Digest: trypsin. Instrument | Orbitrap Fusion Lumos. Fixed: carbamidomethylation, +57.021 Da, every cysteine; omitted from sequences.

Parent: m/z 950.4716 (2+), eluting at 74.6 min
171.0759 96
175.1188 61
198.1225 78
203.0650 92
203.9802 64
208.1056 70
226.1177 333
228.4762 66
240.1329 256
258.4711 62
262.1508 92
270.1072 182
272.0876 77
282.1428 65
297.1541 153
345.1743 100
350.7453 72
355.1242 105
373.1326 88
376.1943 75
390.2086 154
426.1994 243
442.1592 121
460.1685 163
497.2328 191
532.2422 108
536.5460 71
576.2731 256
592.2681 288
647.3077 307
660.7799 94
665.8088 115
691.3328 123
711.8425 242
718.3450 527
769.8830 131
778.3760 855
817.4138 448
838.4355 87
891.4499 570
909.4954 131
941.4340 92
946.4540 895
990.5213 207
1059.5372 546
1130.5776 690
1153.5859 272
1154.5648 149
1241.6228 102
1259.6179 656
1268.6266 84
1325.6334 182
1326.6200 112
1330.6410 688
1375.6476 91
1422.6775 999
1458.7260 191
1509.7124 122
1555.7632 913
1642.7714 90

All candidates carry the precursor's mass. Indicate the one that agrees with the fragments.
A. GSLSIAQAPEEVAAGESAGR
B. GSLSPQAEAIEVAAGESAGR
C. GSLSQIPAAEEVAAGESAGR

GSLSPQAEAIEVAAGESAGR, labeled B. The b and y ions that match come to 11 for A, 15 for B and 11 for C.

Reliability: secure
Assigned peaks: 175.1188 y1, 198.1225 int PQ-CO, 226.1177 int PQ, 240.1329 b3-H2O, 297.1541 int PQA, 345.1743 b4, 390.2086 y4, 426.1994 int PQAE, 497.2328 int PQAEA, 576.2731 y6, 647.3077 y7, 718.3450 y8, 769.8830 y16-NH3^2+, 778.3760 y16^2+, 817.4138 y9, 946.4540 y10, 1059.5372 y11, 1130.5776 y12, 1241.6228 y13-H2O, 1259.6179 y13, 1330.6410 y14, 1458.7260 y15, 1555.7632 y16